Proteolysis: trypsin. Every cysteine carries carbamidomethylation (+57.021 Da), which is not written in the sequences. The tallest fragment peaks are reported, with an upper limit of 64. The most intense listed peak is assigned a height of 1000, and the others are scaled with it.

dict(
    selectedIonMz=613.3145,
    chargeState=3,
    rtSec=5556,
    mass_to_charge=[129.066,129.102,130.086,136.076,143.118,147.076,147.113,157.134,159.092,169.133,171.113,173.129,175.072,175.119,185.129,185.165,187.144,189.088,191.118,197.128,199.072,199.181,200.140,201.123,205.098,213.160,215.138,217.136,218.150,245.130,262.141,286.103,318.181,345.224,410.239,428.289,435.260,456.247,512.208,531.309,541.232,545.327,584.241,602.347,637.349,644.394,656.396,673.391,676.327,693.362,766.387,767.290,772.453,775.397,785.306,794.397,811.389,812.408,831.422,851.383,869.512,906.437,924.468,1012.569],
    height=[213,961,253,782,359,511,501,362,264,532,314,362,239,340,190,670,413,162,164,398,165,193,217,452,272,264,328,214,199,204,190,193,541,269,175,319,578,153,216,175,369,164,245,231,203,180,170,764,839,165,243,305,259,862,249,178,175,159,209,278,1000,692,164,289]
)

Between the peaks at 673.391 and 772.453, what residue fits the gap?
The spacing of 99.062 matches valine (V), whose residue mass is 99.068.

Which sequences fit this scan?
{"NGPNEGESLAPVAAALEAK": "confident, 99%"}

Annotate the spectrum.
* 147.113 = y(1)
* 218.150 = y(2)
* 531.309 = y(5)
* 602.347 = y(6)
* 673.391 = y(7)
* 772.453 = y(8)
* 869.512 = y(9)
* 435.260 = y(9)++
* 512.208 = b(5)
* 785.306 = b(8)
* 129.102 = y(1)-H2O
* 130.086 = y(1)-NH3
* 200.140 = y(2)-H2O
* 201.123 = y(2)-NH3
* 767.290 = b(8)-H2O
* 410.239 = int. PVAAA
Probable co-eluting peptide: LVNELLDPIAK, charge 2, m/z 612.86; its peaks: b(2) 213.160, y(4) 428.289, b(4) 456.247, y(6) 656.396, y(9) 1012.569